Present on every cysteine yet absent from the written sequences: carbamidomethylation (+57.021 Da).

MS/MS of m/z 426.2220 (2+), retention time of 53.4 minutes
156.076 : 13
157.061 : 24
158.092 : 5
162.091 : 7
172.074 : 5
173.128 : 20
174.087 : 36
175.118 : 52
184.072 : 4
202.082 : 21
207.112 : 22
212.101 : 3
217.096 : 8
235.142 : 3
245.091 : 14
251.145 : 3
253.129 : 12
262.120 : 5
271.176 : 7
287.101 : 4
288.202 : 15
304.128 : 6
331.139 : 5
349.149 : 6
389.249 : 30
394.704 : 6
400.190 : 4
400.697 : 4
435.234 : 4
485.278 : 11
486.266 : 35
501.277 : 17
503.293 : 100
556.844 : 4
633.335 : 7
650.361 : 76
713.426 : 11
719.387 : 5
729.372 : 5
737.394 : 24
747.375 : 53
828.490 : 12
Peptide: no confident match

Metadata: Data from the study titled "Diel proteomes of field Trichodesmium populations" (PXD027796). The sample: organism: Trichodesmium; material: colonies of mixed morphology; setting: open ocean surface, subtropical Atlantic; extract: SDS protein extract, tryptic digest. Cleaved with trypsin. Source instrument: Q Exactive HF.